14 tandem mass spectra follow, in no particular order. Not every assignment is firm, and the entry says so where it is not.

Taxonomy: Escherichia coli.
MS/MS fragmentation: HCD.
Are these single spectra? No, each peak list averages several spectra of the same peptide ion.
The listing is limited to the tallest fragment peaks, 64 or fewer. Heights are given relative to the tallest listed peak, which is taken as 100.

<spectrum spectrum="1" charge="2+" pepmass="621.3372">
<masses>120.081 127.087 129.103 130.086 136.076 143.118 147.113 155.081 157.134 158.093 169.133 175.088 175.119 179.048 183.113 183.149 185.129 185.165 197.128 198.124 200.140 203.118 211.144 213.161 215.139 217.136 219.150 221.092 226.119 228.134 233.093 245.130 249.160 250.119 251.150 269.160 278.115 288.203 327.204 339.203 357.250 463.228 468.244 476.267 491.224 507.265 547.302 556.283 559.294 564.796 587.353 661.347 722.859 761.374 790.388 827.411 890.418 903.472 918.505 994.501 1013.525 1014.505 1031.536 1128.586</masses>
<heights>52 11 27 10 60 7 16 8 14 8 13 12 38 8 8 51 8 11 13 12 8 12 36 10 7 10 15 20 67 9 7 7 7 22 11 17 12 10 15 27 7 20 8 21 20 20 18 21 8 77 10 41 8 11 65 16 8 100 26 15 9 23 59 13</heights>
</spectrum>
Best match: LPQLENAGMLR (confident, 99%)
Bonds covered: 9 of 10
Organism: Escherichia coli
Annotated peaks:
* 158.093 = y1-NH3
* 175.119 = y1
* 183.149 = a2
* 198.124 = int. PQ-CO
* 211.144 = b2
* 217.136 = int. ML-CO
* 226.119 = int. PQ
* 245.130 = int. ML
* 288.203 = y2
* 339.203 = b3
* 468.244 = int. PQLE
* 476.267 = y4
* 507.265 = y9-H2O++
* 547.302 = y5
* 556.283 = y10-NH3++
* 564.796 = y10++
* 661.347 = y6
* 790.388 = y7
* 903.472 = y8
* 1013.525 = y9-H2O
* 1014.505 = y9-NH3
* 1031.536 = y9
* 1128.586 = y10

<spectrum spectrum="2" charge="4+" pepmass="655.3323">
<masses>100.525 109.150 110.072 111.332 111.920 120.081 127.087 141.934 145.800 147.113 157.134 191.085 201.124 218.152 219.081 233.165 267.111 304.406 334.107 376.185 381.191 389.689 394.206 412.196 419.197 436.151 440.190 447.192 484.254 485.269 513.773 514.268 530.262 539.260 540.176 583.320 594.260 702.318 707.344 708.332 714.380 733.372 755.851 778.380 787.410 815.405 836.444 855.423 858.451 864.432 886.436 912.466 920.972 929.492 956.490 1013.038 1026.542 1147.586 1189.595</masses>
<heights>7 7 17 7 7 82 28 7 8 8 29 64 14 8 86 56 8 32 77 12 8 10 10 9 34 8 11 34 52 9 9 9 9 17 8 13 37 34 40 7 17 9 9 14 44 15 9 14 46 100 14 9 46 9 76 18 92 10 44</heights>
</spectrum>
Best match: M[Oxidation]ADIFIAIGTSGHVYPAAGFVHEAK (confident, 99%)
Bonds covered: 16 of 24
Organism: Escherichia coli
Annotated peaks:
* 110.072 = imm(H)
* 120.081 = imm(F)
* 147.113 = y1
* 191.085 = a2
* 201.124 = y2-NH3
* 218.152 = y2
* 219.081 = b2
* 267.111 = int. HE
* 334.107 = b3
* 376.185 = int. DIF
* 381.191 = int. SGHV
* 394.206 = y7++
* 419.197 = a4
* 447.192 = b4
* 484.254 = y4
* 513.773 = y10++
* 514.268 = y10++ M+1
* 530.262 = b5-CH4SO
* 583.320 = y5
* 594.260 = b5
* 707.344 = b6
* 714.380 = b7-CH4SO
* 733.372 = y14-NH3++
* 778.380 = b7
* 787.410 = y7
* 855.423 = y17-H2O++
* 858.451 = y8
* 864.432 = y17++
* 912.466 = y9-NH3
* 920.972 = y18++
* 929.492 = y9
* 956.490 = y19++
* 1013.038 = y20++
* 1026.542 = y10
* 1189.595 = y11

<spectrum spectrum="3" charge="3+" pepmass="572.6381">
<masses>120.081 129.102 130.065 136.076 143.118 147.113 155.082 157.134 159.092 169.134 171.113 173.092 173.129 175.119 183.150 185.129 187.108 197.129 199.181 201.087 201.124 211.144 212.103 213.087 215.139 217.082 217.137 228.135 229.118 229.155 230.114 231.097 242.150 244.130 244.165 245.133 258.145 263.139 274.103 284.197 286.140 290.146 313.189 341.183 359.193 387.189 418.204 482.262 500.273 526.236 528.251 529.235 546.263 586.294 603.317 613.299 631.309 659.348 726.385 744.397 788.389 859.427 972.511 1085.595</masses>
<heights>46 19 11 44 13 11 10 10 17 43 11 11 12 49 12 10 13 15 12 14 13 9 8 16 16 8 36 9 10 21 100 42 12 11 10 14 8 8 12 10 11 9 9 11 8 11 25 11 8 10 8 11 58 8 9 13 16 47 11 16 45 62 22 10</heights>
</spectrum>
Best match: LMTDGILLAEIQQDR (confident, 99%)
Bonds covered: 10 of 14
Organism: Escherichia coli
Annotated peaks:
* 175.119 = y1
* 217.137 = a2
* 245.133 = b2
* 274.103 = int. TDG
* 284.197 = int. GIL
* 286.140 = int. DGI
* 290.146 = y2
* 387.189 = int. TDGI
* 418.204 = y3
* 528.251 = y4-H2O
* 529.235 = y4-NH3
* 546.263 = y4
* 603.317 = a6
* 613.299 = b6-H2O
* 631.309 = b6
* 659.348 = y5
* 726.385 = b7-H2O
* 744.397 = b7
* 788.389 = y6
* 859.427 = y7
* 972.511 = y8
* 1085.595 = y9

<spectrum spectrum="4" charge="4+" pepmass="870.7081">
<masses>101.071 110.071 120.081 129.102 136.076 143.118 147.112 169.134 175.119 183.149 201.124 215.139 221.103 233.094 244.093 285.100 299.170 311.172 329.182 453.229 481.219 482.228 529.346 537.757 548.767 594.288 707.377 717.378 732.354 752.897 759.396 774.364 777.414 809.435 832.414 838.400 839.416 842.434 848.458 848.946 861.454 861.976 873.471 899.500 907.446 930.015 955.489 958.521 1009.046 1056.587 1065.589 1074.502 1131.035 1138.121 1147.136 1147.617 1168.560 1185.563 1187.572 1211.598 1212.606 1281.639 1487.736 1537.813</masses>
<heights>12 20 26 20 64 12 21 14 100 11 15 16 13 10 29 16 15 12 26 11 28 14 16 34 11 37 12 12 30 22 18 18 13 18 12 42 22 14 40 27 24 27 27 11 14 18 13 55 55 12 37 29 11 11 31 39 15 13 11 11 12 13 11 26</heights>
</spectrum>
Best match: M[Oxidation]HPVPPGVAGDLYLTGIQLAQGYLGRPDLTASR (fairly confident, 90%)
Bonds covered: 15 of 32
Organism: Escherichia coli
Annotated peaks:
* 101.071 = imm(Q)
* 110.071 = imm(H)
* 136.076 = imm(Y)
* 175.119 = y1
* 215.139 = int. LT
* 221.103 = b2-CH4SO
* 244.093 = int. AGD
* 285.100 = b2
* 299.170 = int. GIQ
* 453.229 = a4
* 481.219 = b4
* 482.228 = b4 M+1
* 537.757 = b11++
* 594.288 = b12++
* 717.378 = y13++
* 732.354 = b7
* 752.897 = y14++
* 759.396 = y7
* 809.435 = y15++
* 873.471 = y16++
* 930.015 = y17++
* 955.489 = y9-NH3
* 958.521 = y18++
* 1009.046 = y19++
* 1056.587 = y20-H2O++
* 1065.589 = y20++
* 1074.502 = b11
* 1138.121 = y21-H2O++
* 1147.136 = y21++
* 1187.572 = b12
* 1487.736 = y14-NH3

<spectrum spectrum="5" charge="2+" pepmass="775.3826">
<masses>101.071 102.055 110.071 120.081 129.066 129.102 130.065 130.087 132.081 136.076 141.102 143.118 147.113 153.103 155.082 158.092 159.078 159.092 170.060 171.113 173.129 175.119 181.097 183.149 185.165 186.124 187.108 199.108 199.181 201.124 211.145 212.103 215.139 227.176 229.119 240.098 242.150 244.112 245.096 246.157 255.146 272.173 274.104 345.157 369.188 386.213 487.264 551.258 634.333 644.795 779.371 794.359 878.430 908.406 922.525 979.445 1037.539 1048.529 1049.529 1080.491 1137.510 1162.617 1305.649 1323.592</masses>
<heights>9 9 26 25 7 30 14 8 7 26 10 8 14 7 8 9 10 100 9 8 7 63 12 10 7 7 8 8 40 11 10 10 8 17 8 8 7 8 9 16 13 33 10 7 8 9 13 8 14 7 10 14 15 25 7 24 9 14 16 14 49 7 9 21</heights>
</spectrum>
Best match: LLWGTANC[Carbamidomethyl]FTNPR (confident, 99%)
Bonds covered: 11 of 12
Organism: Escherichia coli
Annotated peaks:
* 120.081 = imm(F)
* 158.092 = y1-NH3
* 159.078 = int. GT
* 159.092 = imm(W)
* 175.119 = y1
* 199.181 = a2
* 212.103 = int. NP
* 227.176 = b2
* 244.112 = int. WG
* 255.146 = y2-NH3
* 272.173 = y2
* 345.157 = int. WGT
* 369.188 = y3-NH3
* 386.213 = y3
* 487.264 = y4
* 634.333 = y5
* 794.359 = y6
* 908.406 = y7
* 979.445 = y8
* 1080.491 = y9
* 1137.510 = y10
* 1323.592 = y11

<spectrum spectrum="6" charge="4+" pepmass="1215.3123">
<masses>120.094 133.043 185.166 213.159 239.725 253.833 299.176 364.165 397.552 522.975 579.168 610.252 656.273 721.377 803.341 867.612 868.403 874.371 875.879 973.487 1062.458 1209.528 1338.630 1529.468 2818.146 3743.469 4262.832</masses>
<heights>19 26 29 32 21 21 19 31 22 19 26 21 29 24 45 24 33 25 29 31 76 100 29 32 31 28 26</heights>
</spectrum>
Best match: LVIDDGVN[Deamidated]FVN[Deamidated]QTSQTFDVIISDC[Carbamidomethyl]TDPIGPGESLFTSAFYEGC[Carbamidomethyl]K (tentative, 60%)
Annotated peaks:
* 133.043 = imm(C(cam))
* 185.166 = a2
* 213.159 = b2
* 364.165 = y3
* 656.273 = y5
* 803.341 = y6
* 874.371 = y7
* 1062.458 = y9
* 1209.528 = y10

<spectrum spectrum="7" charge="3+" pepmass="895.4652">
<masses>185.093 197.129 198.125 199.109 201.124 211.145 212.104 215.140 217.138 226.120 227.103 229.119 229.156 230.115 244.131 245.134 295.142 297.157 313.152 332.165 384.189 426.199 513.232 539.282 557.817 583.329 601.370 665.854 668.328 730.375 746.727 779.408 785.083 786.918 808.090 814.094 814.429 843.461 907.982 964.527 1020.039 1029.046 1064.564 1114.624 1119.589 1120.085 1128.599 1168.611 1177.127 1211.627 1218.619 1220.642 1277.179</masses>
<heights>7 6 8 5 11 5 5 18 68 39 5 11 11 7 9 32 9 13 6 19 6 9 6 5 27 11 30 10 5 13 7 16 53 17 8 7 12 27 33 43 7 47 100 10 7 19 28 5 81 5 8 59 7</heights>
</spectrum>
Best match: MLSPQAELELLETDERLDALLER (confident, 99%)
Bonds covered: 14 of 22
Organism: Escherichia coli
Annotated peaks:
* 185.093 = int. SP
* 198.125 = int. PQ-CO
* 201.124 = int. LS
* 217.138 = a2
* 226.120 = int. PQ
* 229.119 = int. LD
* 245.134 = b2
* 295.142 = int. SPQ-H2O
* 297.157 = int. PQA
* 313.152 = int. SPQ
* 332.165 = b3
* 384.189 = int. SPQA
* 426.199 = int. PQAE
* 539.282 = int. PQAEL
* 557.817 = y9++
* 601.370 = y5
* 665.854 = y11++
* 668.328 = int. PQAELE
* 730.375 = y12++
* 785.083 = y20+++
* 786.918 = y13++
* 814.094 = y21+++
* 814.429 = y21+++ M+1
* 843.461 = y14++
* 907.982 = y15++
* 964.527 = y16++
* 1020.039 = y17-H2O++
* 1029.046 = y17++
* 1064.564 = y18++
* 1114.624 = y9
* 1119.589 = y19-H2O++
* 1120.085 = y19-NH3++
* 1128.599 = y19++
* 1168.611 = y20-NH3++
* 1177.127 = y20++
* 1220.642 = y21++
* 1277.179 = y22++

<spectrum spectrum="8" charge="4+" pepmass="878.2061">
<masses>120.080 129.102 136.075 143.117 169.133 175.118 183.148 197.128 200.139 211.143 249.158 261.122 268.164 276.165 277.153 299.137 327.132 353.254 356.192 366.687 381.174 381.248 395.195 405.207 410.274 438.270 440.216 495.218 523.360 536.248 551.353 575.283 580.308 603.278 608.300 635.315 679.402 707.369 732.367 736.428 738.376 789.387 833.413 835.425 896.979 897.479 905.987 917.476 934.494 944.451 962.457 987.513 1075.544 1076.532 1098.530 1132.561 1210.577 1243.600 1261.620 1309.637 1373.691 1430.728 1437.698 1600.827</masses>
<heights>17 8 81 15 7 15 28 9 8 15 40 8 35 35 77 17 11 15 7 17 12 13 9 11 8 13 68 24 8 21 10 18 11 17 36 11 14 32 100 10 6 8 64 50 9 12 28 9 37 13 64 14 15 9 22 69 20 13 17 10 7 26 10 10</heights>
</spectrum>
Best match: LYYYPPGENIVQVYPIGIGLQGLETPVMETR (confident, 99%)
Bonds covered: 21 of 30
Organism: Escherichia coli
Annotated peaks:
* 136.075 = imm(Y)
* 169.133 = int. PV-CO
* 175.118 = y1
* 183.148 = int. PI-CO
* 197.128 = int. PV
* 211.143 = int. PI
* 249.158 = a2
* 261.122 = int. YP
* 268.164 = int. PIG
* 276.165 = y2
* 277.153 = b2
* 299.137 = int. YY-CO
* 327.132 = int. YY
* 356.192 = int. GLQG
* 366.687 = y6++
* 381.174 = int. PPGE
* 381.248 = int. PIGI
* 405.207 = y3
* 438.270 = int. PIGIG
* 440.216 = b3
* 495.218 = int. PPGEN
* 536.248 = y4
* 551.353 = int. PIGIGL
* 575.283 = a4
* 603.278 = b4
* 608.300 = int. PPGENI
* 635.315 = y5
* 732.367 = y6
* 833.413 = y7
* 896.979 = y17-H2O++
* 897.479 = y17-NH3++
* 905.987 = y17++
* 944.451 = y8-H2O
* 962.457 = y8
* 987.513 = y18++
* 1075.544 = y9
* 1076.532 = y9 M+1
* 1132.561 = y10
* 1210.577 = b10
* 1243.600 = y11-NH3
* 1309.637 = b11
* 1373.691 = y12
* 1430.728 = y13
* 1437.698 = b12
* 1600.827 = y15

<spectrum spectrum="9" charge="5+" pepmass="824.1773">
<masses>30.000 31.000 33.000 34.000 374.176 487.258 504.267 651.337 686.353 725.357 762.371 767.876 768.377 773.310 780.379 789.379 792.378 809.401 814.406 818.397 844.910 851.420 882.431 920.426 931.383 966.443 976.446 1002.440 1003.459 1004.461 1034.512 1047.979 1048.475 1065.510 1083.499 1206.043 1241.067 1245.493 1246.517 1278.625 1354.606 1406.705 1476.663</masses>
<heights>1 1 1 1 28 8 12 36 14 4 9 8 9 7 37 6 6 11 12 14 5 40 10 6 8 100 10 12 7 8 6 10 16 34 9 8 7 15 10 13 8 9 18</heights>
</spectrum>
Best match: LMEIAQQQHAQQQTAGADASAN[Deamidated]N[Deamidated]AKDDDVVDAEFEEVK (fairly confident, 90%)
Bonds covered: 15 of 37
Organism: Escherichia coli
Annotated peaks:
* 374.176 = b3
* 487.258 = b4
* 504.267 = y4
* 651.337 = y5
* 686.353 = b6
* 762.371 = y6-H2O
* 767.876 = b13++
* 768.377 = b13++ M+1
* 780.379 = y6
* 809.401 = b14-H2O++
* 814.406 = b7
* 818.397 = b14++
* 844.910 = b15-H2O++
* 851.420 = y7
* 882.431 = b16++
* 966.443 = y8
* 1048.475 = y9-NH3
* 1065.510 = y9
* 1278.625 = b11
* 1406.705 = b12

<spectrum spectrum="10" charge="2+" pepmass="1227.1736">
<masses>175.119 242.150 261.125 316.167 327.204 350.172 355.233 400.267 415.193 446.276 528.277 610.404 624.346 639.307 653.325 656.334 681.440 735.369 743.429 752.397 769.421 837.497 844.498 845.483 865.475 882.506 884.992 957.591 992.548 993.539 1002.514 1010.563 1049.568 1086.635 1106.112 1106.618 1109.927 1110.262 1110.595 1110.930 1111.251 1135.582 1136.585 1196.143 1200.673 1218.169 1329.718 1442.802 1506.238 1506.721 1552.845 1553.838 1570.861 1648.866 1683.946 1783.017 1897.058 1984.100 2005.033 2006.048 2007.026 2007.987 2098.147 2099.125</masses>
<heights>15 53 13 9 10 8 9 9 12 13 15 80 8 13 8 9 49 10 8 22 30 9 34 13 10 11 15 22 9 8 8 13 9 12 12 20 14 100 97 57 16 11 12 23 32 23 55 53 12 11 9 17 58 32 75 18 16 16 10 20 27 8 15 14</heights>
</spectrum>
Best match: LQIN[Deamidated]SNVLQIENELYAPIRPK (confident, 98%)
Bonds covered: 16 of 20
Organism: Escherichia coli
Annotated peaks:
* 242.150 = b2
* 327.204 = int. NVL
* 355.233 = b3
* 400.267 = y3
* 610.404 = y5
* 653.325 = b6-H2O
* 681.440 = y6
* 752.397 = b7-H2O
* 844.498 = y7
* 865.475 = b8-H2O
* 957.591 = y8
* 992.548 = y17++
* 993.539 = b9-H2O
* 1086.635 = y9
* 1200.673 = y10
* 1218.169 = precursor-H2O++
* 1329.718 = y11
* 1442.802 = y12
* 1552.845 = y13-H2O
* 1553.838 = y13-NH3
* 1570.861 = y13
* 1683.946 = y14
* 1783.017 = y15
* 1897.058 = y16
* 1984.100 = y17
* 2099.125 = y18

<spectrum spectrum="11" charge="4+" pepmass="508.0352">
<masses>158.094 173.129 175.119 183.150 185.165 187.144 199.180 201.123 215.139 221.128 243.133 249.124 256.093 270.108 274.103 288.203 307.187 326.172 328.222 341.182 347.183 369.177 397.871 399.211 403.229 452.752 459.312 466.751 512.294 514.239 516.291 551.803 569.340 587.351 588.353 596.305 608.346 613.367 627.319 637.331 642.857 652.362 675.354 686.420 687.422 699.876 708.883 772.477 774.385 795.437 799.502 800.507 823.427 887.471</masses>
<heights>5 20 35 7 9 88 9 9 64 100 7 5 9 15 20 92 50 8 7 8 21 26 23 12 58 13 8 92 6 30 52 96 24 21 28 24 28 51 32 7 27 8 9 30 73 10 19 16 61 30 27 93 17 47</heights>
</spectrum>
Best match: LRDALPEHVAISNPLDLR (confident, 99%)
Bonds covered: 10 of 17
Organism: Escherichia coli
Annotated peaks:
* 158.094 = y1-NH3
* 173.129 = int. IS-CO
* 175.119 = y1
* 201.123 = int. IS
* 288.203 = y2
* 307.187 = y5++
* 326.172 = int. PLD
* 399.211 = y7-NH3++
* 403.229 = y3
* 466.751 = b8++
* 516.291 = b9++
* 551.803 = b10++
* 569.340 = b5
* 608.346 = b11++
* 613.367 = y5
* 642.857 = b12-H2O++
* 699.876 = b13-H2O++
* 708.883 = b13++
* 795.437 = b7

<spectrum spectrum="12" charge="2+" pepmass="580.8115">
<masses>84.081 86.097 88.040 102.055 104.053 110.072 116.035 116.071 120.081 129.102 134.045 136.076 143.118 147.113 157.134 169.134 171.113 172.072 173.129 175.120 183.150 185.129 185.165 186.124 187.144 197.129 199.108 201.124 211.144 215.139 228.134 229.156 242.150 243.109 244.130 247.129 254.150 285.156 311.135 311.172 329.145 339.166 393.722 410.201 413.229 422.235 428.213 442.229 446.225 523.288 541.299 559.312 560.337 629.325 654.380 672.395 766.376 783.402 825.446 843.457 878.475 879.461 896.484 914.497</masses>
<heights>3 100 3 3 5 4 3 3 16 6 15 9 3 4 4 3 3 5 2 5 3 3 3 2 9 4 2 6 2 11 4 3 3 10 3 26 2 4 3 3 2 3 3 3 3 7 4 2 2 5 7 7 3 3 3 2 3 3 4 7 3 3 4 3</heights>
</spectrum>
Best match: LTGSTVLNGAID (confident, 99%)
Bonds covered: 6 of 11
Organism: Escherichia coli
Annotated peaks:
* 86.097 = imm(L/I)
* 88.040 = imm(D)
* 116.035 = y1-H2O
* 134.045 = y1
* 157.134 = int. AI-CO
* 172.072 = int. NG
* 173.129 = int. TV-CO
* 185.129 = int. AI
* 187.144 = a2
* 197.129 = b2-H2O
* 201.124 = int. TV
* 215.139 = b2
* 228.134 = int. LN
* 242.150 = int. GAI
* 243.109 = int. NGA
* 247.129 = y2
* 254.150 = b3-H2O
* 285.156 = int. LNG
* 442.229 = b5-H2O
* 541.299 = b6-H2O
* 559.312 = b6
* 654.380 = b7-H2O
* 672.395 = b7
* 825.446 = b9-H2O
* 843.457 = b9
* 896.484 = b10-H2O
* 914.497 = b10

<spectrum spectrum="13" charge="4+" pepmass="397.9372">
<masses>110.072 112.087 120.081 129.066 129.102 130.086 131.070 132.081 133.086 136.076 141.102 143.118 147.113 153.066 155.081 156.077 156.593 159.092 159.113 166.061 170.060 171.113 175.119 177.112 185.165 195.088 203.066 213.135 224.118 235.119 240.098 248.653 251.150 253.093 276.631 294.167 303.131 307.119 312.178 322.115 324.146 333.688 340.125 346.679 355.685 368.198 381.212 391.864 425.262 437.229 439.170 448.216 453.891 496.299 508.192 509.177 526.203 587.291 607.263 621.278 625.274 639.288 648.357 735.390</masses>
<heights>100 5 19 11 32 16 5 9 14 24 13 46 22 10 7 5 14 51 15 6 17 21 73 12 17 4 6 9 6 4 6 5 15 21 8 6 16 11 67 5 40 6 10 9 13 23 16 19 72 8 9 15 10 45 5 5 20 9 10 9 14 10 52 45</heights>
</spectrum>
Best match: LWHDSVSS[Phospho]TALHR (tentative, 60%); else LWHDSVS[Phospho]STALHR (doubtful, 25%); else LWHDSVSST[Phospho]ALHR (doubtful, 10%)
Annotated peaks for the leading candidate:
* 110.072 = imm(H)
* 112.087 = imm(R-NH3)
* 156.593 = y2++
* 159.092 = imm(W)
* 175.119 = y1
* 213.135 = y3++
* 248.653 = y4++
* 276.631 = b4++
* 294.167 = y2-H2O
* 312.178 = y2
* 322.115 = int. HDS-H2O
* 333.688 = y6-H3PO4++
* 340.125 = int. HDS
* 425.262 = y3
* 437.229 = b3
* 439.170 = int. WHD
* 496.299 = y4
* 526.203 = int. WHDS
* 621.278 = b5-H2O
* 639.288 = b5

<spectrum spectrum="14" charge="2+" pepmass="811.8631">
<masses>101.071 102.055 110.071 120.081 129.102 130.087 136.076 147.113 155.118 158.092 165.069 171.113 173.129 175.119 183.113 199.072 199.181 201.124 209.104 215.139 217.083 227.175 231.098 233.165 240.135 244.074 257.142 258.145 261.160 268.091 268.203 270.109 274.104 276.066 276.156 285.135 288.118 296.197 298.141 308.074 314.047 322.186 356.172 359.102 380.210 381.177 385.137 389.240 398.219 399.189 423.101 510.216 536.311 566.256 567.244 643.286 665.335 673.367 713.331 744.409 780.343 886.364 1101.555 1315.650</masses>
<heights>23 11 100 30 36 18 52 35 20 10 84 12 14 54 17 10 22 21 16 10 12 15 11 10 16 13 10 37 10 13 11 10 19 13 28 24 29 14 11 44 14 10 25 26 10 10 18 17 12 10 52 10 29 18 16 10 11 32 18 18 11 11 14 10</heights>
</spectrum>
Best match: M[Oxidation]C[Carbamidomethyl]DVDELAHFIEK (confident, 99%)
Bonds covered: 9 of 12
Organism: Escherichia coli
Annotated peaks:
* 102.055 = imm(E)
* 110.071 = imm(H)
* 120.081 = imm(F)
* 129.102 = y1-H2O
* 130.087 = y1-NH3
* 147.113 = y1
* 244.074 = b2-CH4SO
* 258.145 = y2-H2O
* 276.156 = y2
* 308.074 = b2
* 322.186 = int. LAH
* 356.172 = int. AHF
* 359.102 = b3-CH4SO
* 389.240 = y3
* 398.219 = int. HFI
* 423.101 = b3
* 536.311 = y4
* 673.367 = y5
* 744.409 = y6
* 886.364 = b8-CH4SO
* 1101.555 = y9
* 1315.650 = y11